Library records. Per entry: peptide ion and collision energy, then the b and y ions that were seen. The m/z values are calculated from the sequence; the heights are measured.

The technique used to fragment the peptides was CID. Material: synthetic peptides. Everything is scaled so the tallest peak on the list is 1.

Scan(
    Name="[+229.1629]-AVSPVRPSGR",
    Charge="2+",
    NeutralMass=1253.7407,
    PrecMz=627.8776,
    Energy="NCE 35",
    data=[(232.140, 0.04, "y2"), (301.207, 0.88, "b1"), (319.172, 0.01, "y3"), (336.201, 0.05, "y6 2+"), (384.727, 0.05, "y7 2+"), (400.276, 0.94, "b2"), (416.225, 0.91, "y4"), (420.269, 1.00, "b6 2+"), (428.243, 0.08, "y8 2+"), (468.795, 0.14, "b7 2+"), (477.778, 0.19, "y9 2+"), (487.308, 0.72, "b3"), (512.311, 0.15, "b8 2+"), (540.822, 0.84, "b9 2+"), (572.326, 0.11, "y5"), (584.361, 0.15, "b4"), (671.395, 0.02, "y6"), (683.429, 0.37, "b5"), (768.448, 0.31, "y7"), (839.530, 0.84, "b6"), (855.480, 0.37, "y8"), (936.583, 0.06, "b7"), (954.548, 0.27, "y9"), (1023.615, 0.06, "b8"), (1080.636, 0.51, "b9")]
)

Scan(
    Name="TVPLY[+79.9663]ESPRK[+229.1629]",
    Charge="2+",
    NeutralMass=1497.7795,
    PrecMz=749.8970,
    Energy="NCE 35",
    data=[(376.276, 0.03, "y1"), (601.313, 0.06, "y7 2+"), (629.430, 0.02, "y3"), (649.839, 1.00, "y8 2+"), (699.373, 0.02, "y9 2+"), (716.462, 0.03, "y4"), (845.504, 0.01, "y5"), (1088.534, 0.01, "y6"), (1123.518, 0.01, "b9"), (1298.671, 0.03, "y8")]
)

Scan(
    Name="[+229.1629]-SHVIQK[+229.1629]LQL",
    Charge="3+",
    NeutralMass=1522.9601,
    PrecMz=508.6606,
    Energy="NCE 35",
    data=[(260.160, 0.10, "y2"), (277.168, 0.29, "b3 2+"), (333.710, 0.43, "b4 2+"), (373.245, 0.10, "y3"), (397.740, 0.38, "b5 2+"), (429.784, 0.14, "y5 2+"), (454.261, 0.48, "b2"), (486.326, 0.29, "y6 2+"), (553.330, 0.67, "b3"), (576.369, 0.76, "b6 2+"), (632.911, 1.00, "b7 2+"), (666.414, 0.24, "b4"), (696.940, 0.10, "b8 2+"), (730.502, 0.24, "y4"), (858.561, 0.38, "y5")]
)